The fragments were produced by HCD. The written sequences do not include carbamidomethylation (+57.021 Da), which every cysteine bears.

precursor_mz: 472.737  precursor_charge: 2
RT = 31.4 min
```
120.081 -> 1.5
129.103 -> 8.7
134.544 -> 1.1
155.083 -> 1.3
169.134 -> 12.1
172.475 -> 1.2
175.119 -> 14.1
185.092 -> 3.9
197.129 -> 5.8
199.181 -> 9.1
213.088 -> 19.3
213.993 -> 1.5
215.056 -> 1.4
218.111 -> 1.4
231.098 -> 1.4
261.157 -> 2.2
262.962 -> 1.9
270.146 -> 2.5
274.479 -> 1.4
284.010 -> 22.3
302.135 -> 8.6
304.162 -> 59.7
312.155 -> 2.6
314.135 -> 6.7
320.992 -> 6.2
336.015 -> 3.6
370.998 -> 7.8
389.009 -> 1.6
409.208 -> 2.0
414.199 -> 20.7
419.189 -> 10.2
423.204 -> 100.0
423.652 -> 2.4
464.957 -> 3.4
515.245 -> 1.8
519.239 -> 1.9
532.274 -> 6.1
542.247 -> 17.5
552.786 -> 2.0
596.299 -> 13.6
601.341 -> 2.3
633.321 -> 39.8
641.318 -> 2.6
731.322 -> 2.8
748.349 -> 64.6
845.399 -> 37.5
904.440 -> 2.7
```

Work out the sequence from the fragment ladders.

At charge 2+, a precursor m/z of 472.737 gives a neutral mass of 943.459 Da.

With water plus a proton (19.018) as the starting point, the y ladder from the C-terminus reads:
y1 175.119: +156.101 = R
y2 304.162: +129.043 = E
y3 419.189: +115.027 = D
y4 532.274: +113.085 = L/I
y5 633.321: +101.047 = T
y6 748.349: +115.028 = D
y7 845.399: +97.050 = P
MH+ minus the last y ion: 99.07 = V

b ladder, read from the N-terminal end, beginning with a proton (1.007):
b2 197.129: +196.122 = possibly P + V
b3 312.155: +115.026 = D
b? 641.318: +329.163 = an unassigned stretch
Interval from the last b ion to the full peptide (MH+ less H2O): 285.14 = possibly E + R, or V + W

For the matched peptide, VPDTIDER, the calculated mass is 943.461 Da. These steps cannot tell L from I.

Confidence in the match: 0.99
Peaks accounted for:
423.204,y7(2+)
748.349,y6
304.162,y2
633.321,y5
845.399,y7
414.199,y7-H2O(2+)
213.088,int. PD
542.247,int. PDTID
175.119,y1
169.134,a2
419.189,y3
314.135,int. PDT
532.274,y4
197.129,b2
185.092,int. PD-CO
731.322,y6-NH3
312.155,b3
641.318,b6
515.245,y4-NH3